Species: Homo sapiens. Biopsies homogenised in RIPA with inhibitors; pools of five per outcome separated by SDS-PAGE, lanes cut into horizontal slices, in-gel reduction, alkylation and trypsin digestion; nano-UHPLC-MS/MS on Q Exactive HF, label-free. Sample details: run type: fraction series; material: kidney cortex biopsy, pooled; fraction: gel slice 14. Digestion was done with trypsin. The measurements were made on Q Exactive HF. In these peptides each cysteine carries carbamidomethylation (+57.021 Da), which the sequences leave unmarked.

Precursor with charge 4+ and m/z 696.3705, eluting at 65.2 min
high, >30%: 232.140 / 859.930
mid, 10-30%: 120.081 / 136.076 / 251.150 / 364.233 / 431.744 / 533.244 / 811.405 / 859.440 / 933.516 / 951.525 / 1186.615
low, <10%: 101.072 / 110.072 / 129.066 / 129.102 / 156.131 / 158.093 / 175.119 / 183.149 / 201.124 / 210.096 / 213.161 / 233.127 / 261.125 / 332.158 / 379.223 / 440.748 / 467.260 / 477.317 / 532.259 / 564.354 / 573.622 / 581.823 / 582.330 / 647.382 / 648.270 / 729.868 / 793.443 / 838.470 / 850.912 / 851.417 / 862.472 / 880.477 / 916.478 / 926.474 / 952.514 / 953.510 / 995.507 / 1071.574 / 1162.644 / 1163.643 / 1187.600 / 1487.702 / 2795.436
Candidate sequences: {"IHLISTQSAIPYALRVELEDWN(+0.98)GR": "99%"}
Modified residues: deamidation on N22; Chemical formula: C125H196N34O38; Mass error: +2.8 ppm; Intensity explained: 73%; Bond coverage: 14 of 23; Protein: Fibrinogen gamma chain (FGG, P02679); Protein positions: 259-282; Order taken from the database: I1-H2, T6-Q7, A13-E19, W21-N22
Assigned peaks: 175.119 (y1+) | 232.140 (y2+) | 533.244 (y4+) | 648.270 (y5+) | 729.868 (y12++) | 811.405 (y13++) | 859.930 (y14++) | 573.622 (y14+++) | 916.478 (y15++) | 995.507 (y17++) | 251.150 (b2+) | 364.233 (b3+) | 477.317 (b4+) | 564.354 (b5+) | 793.443 (b7+) | 880.477 (b8+) | 440.748 (b8++) | 951.525 (b9+) | 158.093 (y1-NH3+) | 850.912 (y14-H2O++) | 851.417 (y14-NH3++) | 647.382 (b6-H2O+) | 862.472 (b8-H2O+) | 431.744 (b8-H2O++) | 933.516 (b9-H2O+) | 467.260 (b9-H2O++) | 201.124 (internal-IS) | 233.127 (internal-PY-CO) | 261.125 (internal-PY) | 332.158 (internal-PYA) | 101.072 (imm. Q) | 110.072 (imm. H) | 136.076 (imm. Y)